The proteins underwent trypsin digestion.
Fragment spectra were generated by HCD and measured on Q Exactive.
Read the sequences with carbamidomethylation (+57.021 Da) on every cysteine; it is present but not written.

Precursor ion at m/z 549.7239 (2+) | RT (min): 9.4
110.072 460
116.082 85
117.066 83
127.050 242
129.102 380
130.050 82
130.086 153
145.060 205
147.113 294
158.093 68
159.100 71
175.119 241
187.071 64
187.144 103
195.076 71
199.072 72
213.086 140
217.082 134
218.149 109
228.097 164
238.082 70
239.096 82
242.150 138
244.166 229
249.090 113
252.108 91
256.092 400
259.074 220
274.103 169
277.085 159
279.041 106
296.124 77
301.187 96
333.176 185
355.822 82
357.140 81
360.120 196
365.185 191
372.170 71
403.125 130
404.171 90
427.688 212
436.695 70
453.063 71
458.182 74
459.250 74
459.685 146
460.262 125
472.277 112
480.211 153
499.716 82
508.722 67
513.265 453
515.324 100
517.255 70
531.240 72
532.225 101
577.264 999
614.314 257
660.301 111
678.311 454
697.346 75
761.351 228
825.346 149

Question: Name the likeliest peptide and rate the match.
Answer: {"GSEM(ox)TPDM(ox)AK": "very strong, 99%"}

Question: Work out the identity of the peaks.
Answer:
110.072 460 unknown
116.082 85 unknown
117.066 83 a2
127.050 242 b2-H2O
129.102 380 y1-H2O
130.050 82 unknown
130.086 153 y1-NH3
145.060 205 b2
147.113 294 y1
158.093 68 unknown
159.100 71 unknown
175.119 241 unknown
187.071 64 unknown
187.144 103 unknown
195.076 71 unknown
199.072 72 unknown
213.086 140 unknown
217.082 134 unknown
218.149 109 y2
228.097 164 unknown
238.082 70 unknown
239.096 82 unknown
242.150 138 unknown
244.166 229 unknown
249.090 113 unknown
252.108 91 unknown
256.092 400 b3-H2O
259.074 220 unknown
274.103 169 b3
277.085 159 unknown
279.041 106 unknown
296.124 77 unknown
301.187 96 y3-CH4SO
333.176 185 unknown
355.822 82 unknown
357.140 81 b4-CH4SO
360.120 196 int(PDM(ox))
365.185 191 y3
372.170 71 unknown
403.125 130 b4-H2O
404.171 90 y7-H2O^2+
427.688 212 unknown
436.695 70 unknown
453.063 71 unknown
458.182 74 unknown
459.250 74 unknown
459.685 146 unknown
460.262 125 unknown
472.277 112 unknown
480.211 153 y4
499.716 82 unknown
508.722 67 unknown
513.265 453 y5-CH4SO
515.324 100 unknown
517.255 70 unknown
531.240 72 unknown
532.225 101 unknown
577.264 999 y5
614.314 257 y6-CH4SO
660.301 111 y6-H2O
678.311 454 y6
697.346 75 unknown
761.351 228 y7-CH4SO
825.346 149 y7